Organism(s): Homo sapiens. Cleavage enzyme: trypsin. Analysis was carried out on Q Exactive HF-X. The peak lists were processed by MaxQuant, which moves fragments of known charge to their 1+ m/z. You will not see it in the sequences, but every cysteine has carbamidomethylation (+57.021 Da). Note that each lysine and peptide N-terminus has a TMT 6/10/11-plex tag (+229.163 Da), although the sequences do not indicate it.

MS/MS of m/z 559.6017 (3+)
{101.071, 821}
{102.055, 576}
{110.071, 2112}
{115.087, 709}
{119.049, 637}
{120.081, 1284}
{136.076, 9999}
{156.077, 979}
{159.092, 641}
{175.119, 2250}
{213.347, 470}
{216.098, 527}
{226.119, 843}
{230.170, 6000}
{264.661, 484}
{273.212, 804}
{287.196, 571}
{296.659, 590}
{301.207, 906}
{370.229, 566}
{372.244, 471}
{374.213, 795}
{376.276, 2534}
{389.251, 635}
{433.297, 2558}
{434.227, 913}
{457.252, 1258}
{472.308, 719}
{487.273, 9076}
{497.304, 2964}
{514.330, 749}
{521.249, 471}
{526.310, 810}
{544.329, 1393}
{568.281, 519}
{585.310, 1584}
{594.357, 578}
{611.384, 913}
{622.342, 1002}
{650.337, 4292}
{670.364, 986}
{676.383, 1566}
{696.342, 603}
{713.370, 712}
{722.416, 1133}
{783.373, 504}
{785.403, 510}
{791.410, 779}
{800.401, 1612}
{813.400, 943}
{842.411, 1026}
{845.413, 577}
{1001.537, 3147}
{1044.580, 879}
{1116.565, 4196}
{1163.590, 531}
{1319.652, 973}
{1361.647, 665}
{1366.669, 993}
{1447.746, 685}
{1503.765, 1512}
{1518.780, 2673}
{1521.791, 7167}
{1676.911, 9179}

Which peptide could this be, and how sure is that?
1) AADYYSQQM(ox)AQR, secure, 99%

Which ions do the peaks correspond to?
136.076 = imm(Y), 487.273 = b3, 230.170 = whole tag, 650.337 = b4, 175.119 = y1, 800.401 = y7-CH4SO, 585.310 = y5-CH4SO, 457.252 = y4-CH4SO, 622.342 = a4, 813.400 = b5, 301.207 = b1, 101.071 = imm(Q), 273.212 = a1, 374.213 = y3, 713.370 = y6-CH4SO, 785.403 = a5, 372.244 = b2, 521.249 = y4

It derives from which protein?
Guanylate-binding protein 6 (GBP6, Q6ZN66), residues 330 to 341.

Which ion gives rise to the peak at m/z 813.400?
The peak at m/z 813.400 is assigned to b5, which represents the first 5 residues (AADYY), charge 1+.